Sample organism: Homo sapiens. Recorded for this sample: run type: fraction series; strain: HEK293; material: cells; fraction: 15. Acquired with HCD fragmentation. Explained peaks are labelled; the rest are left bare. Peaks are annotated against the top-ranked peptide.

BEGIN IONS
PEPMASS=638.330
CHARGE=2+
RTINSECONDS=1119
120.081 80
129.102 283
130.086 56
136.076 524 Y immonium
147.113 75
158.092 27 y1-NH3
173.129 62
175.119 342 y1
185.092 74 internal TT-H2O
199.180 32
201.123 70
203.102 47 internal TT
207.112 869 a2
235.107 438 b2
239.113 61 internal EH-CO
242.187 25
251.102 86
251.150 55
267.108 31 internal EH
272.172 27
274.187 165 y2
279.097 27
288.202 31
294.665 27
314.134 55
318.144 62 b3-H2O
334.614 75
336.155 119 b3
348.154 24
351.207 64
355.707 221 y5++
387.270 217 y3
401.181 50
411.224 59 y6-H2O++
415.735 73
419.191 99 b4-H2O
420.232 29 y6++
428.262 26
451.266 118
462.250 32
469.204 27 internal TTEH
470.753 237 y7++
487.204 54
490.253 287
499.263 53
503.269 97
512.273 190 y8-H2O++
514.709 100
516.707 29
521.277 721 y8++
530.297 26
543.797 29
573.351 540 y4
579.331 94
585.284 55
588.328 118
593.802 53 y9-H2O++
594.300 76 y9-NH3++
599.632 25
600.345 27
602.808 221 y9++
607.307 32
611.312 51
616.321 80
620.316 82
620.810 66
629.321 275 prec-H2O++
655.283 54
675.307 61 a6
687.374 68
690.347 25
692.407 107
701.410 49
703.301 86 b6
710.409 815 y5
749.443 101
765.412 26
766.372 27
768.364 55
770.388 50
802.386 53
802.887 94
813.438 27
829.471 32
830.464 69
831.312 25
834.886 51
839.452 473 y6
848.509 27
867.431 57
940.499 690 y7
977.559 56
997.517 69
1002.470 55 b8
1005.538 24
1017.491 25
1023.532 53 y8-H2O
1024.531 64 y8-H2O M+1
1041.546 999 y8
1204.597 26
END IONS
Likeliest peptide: AYTTEHWLVR
Estimated confidence: very strong
Modified residues: none | Explained intensity: 70% | Cleavages seen: 9 of 9 | Protein: Dolichyl-diphosphooligosaccharide--protein glycosyltransferase subunit STT3A (STT3A, P46977) | Species: Homo sapiens | Measured neutral mass: 1274.645 Da | Residues whose order the peaks leave open: none